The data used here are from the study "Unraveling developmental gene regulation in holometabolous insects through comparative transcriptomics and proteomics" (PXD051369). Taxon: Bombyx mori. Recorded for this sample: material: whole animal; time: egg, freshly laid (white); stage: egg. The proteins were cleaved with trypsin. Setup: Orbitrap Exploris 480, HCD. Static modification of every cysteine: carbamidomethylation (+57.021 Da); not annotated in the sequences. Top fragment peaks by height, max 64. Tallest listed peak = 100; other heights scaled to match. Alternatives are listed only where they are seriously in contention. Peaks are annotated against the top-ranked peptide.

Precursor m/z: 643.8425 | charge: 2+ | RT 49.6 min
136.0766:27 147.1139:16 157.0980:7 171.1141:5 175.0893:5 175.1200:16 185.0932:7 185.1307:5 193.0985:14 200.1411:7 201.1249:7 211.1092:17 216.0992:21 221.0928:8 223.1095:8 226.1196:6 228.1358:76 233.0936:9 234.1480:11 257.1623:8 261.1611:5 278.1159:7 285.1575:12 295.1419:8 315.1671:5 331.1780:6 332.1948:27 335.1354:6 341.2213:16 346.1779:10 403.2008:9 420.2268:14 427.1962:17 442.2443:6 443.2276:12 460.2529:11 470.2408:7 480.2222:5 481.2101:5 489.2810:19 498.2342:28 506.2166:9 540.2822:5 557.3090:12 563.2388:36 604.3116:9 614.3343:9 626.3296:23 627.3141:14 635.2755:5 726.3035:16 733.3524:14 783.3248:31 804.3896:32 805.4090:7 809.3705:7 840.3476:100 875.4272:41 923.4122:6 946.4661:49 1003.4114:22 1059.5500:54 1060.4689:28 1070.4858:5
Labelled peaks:
  175.12 y1 +R
  489.28 y4 +SQV
  604.31 y5 +D
  733.35 y6 +E
  804.39 y7 +A
  875.43 y8 +A
  946.47 y9 +A
  1059.55 y10 +L
  228.14 b2 +VQ
  341.22 b3 +L
  257.16 y2-NH3
  211.11 b2-NH3
  200.14 a2
  315.17 int SQV
Best hit: VQLAAAEDSQVR (99%)
Mods: none | Molecular formula: C53H91N17O20 | Share of listed intensity explained: 35% | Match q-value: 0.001 | Source protein: Kinesin-like protein (100144600, A1E129) | Location: 687-698 | Stretches of unproven order: V1-Q2, S9-V11